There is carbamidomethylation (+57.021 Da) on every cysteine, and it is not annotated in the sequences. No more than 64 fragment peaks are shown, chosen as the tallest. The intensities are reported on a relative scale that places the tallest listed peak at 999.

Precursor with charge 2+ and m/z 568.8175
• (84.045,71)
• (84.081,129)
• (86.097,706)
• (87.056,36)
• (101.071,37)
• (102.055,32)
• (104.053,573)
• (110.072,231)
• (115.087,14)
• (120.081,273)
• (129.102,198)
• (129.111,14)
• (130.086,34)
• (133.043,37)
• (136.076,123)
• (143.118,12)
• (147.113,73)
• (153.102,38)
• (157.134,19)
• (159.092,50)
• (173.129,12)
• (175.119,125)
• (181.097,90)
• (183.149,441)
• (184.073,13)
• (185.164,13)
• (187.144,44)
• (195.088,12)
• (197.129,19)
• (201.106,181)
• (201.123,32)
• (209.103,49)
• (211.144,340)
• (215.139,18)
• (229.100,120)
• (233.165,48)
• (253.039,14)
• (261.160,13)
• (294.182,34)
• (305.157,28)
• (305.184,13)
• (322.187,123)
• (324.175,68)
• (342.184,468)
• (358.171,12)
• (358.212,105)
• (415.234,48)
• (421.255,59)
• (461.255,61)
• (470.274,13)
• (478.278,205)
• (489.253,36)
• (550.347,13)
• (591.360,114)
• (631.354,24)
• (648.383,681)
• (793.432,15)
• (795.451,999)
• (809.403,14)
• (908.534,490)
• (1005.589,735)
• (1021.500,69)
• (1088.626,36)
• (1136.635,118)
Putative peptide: MPLFGLGVFR
Certainty: 99%
Modifications: none
Elemental formula: C55H85N13O11S
Precursor mass error: -0.7 ppm
Explained intensity: 81%
Cleavages seen: 9 of 9
Protein's organism: Nematostella vectensis
Order taken from the database: none
Assignments: 86.097 imm(L/I) | 104.053 imm(M) | 120.081 imm(F) | 175.119 y1 | 183.149 internal PL-CO | 201.106 a2 | 211.144 internal PL | 229.100 b2 | 233.165 internal LF-CO | 261.160 internal LF | 322.187 y2 | 324.175 b3-H2O | 342.184 b3 | 358.212 internal PLF | 415.234 internal PLFG | 421.255 y3 | 461.255 y4-NH3 | 478.278 y4 | 489.253 b4 | 591.360 y5 | 631.354 y6-NH3 | 648.383 y6 | 795.451 y7 | 908.534 y8 | 1005.589 y9 | 1136.635 p

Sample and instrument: The sample under study is from Nematostella vectensis. The enzyme used for digestion was trypsin. Measurements were performed with Q Exactive as the instrument. The software merged each recognised isotope cluster into one peak at charge 1.